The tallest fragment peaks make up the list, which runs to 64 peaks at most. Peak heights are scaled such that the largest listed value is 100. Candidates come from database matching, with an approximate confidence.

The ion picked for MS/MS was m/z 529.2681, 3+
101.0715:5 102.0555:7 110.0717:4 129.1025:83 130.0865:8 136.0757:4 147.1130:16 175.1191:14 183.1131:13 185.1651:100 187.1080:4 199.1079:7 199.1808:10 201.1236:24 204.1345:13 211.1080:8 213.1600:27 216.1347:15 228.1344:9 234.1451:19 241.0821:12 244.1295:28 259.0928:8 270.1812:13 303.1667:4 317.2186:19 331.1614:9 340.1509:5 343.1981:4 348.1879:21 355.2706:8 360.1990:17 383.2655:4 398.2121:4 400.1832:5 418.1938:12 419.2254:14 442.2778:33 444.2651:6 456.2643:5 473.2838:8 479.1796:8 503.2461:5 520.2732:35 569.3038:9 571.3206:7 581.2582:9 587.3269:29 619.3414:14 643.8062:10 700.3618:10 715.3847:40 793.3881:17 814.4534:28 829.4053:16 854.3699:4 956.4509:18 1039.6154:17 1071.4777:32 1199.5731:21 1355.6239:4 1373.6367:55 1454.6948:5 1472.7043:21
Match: IVSSKDYC[+71.0371]VTANSK
Estimated probability: 0.90
Molecular formula: C67H112N18O24S
Calculated monoisotopic mass: 1584.7818 Da
Precursor mass error: +0.4 ppm
Bonds covered: 13 of 13
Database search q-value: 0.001
Protein's organism: Mus musculus
Residues the ladder does not order: none
Ions assigned:
| m/z | ion |
|---|---|
| 129.1025 | y1-H2O |
| 130.0865 | y1-NH3 |
| 136.0757 | Imm-Y |
| 147.1130 | y1 |
| 183.1131 | internal-VT-H2O |
| 185.1651 | a2 |
| 187.1080 | internal-VS |
| 201.1236 | internal-VT |
| 213.1600 | b2 |
| 216.1347 | y2-H2O |
| 234.1451 | y2 |
| 244.1295 | internal-KD |
| 303.1667 | internal-SSK |
| 331.1614 | y3-NH3 |
| 348.1879 | y3 |
| 418.1938 | internal-SSKD |
| 419.2254 | y4 |
| 503.2461 | y5-NH3 |
| 520.2732 | y5 |
| 619.3414 | y6 |
| 643.8062 | y11 2+ |
| 793.3881 | y7 |
| 956.4509 | y8 |
| 1071.4777 | y9 |
| 1199.5731 | y10 |
| 1355.6239 | y12-H2O |
| 1373.6367 | y12 |
| 1454.6948 | y13-H2O |
| 1472.7043 | y13 |

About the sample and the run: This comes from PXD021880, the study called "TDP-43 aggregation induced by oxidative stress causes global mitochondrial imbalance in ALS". Organism: Mus musculus. Proteins were proteolysed with trypsin. Run on Q Exactive HF. These are deconvoluted peaks, so an ion of higher charge, the precursor included, can appear at its 1+ m/z.